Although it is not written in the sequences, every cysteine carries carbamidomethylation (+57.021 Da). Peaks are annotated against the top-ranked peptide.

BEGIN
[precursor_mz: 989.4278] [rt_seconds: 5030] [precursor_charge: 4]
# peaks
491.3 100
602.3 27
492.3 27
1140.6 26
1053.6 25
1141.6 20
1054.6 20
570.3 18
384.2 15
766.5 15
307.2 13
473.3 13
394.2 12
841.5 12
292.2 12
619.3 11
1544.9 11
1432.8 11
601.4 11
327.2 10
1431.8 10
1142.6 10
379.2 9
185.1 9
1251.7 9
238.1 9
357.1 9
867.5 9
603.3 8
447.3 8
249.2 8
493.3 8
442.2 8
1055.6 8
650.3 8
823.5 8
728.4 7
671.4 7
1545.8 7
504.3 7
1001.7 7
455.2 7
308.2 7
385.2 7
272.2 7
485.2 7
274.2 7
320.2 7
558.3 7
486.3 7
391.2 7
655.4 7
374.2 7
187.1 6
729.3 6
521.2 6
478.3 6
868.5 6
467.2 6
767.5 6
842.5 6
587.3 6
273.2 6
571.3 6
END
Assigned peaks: 307.2 y2 +CK; 394.2 y3 +S; 491.3 y4 +P; 619.3 y5 +Q; 766.5 y6 +F; 867.5 y7 +T; 1053.6 y9 +GE; 1140.6 y10 +S; 1431.8 y12 +YQ; 187.1 b2 +AD; 442.2 b5 +PSA; 570.3 b6 +Q; 671.4 b7 +T; 728.4 b8 +G; 841.5 b9 +I; 1001.7 b10 +C; 473.3 y4-H2O; 601.4 y5-H2O; 602.3 y5-NH3; 1251.7 y11-NH3; 823.5 b9-H2O; 1544.9 y13 or b29^2; 492.3 y4+i; 571.3 b6+i; 603.3 y5-NH3+i; 767.5 y6+i; 842.5 b9+i; 868.5 y7+i; 1054.6 y9+i; 1141.6 y10+i; 1432.8 y12+i
Assignment: ADPSAQTGICM[+15.9949]AVEGDNCVFDGVIYQSGETFQPSCK
Reliability: 90%
Mods: oxidation on M11; Formula: C165H252N44O61S4; Precursor mass error: -0.8 ppm; Share of listed intensity explained: 65%; Backbone bonds with an ion: 16 of 35; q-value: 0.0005; Neutral mass: 3953.682 Da

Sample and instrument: Protease for the digest: trypsin. How were the ions fragmented? By HCD. The fragment scans are low resolution (about ±0.5 m/z).